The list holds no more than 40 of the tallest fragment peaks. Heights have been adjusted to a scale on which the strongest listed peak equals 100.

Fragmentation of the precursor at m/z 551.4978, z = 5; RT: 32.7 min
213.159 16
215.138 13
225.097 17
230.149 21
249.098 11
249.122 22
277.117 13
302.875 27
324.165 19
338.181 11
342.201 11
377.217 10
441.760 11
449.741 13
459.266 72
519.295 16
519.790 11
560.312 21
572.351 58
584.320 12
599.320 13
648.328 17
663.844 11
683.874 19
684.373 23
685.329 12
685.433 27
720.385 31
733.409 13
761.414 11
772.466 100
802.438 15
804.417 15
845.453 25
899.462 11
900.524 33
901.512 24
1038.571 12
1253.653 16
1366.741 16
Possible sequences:
1. ITKFENAFLSHVISQHQ[Deamidated]SLLGNIR | 75%
2. ITKFENAFLSHVISQ[Deamidated]HQSLLGNIR | 20%
Localization is not certain.
Protein: ATP synthase F(1) complex subunit alpha, mitochondrial (Atp5f1a, Q03265)
Organism: Mus musculus
Matched peaks under the best match:
772.466 → y7
459.266 → y4
572.351 → y5
685.433 → y6
845.453 → y15^2
901.512 → y8
684.373 → y12^2 isotope
249.122 → internal FE-CO
230.149 → internal TK
324.165 → internal SHV
683.874 → y12^2
225.097 → internal SH
1366.741 → y12
1253.653 → y11
213.159 → internal VI
804.417 → b7
215.138 → b2
733.409 → y13^2
277.117 → internal FE
1038.571 → y9
338.181 → internal LSH
519.790 → y9^2
377.217 → internal TKF

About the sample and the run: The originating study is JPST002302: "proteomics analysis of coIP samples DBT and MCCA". The material is from Mus musculus. Sample conditions: genotype: wild type; treatment: anti-DBT antibody pull-down. Digest: trypsin. MS2 spectra: HCD, acquired on Q Exactive.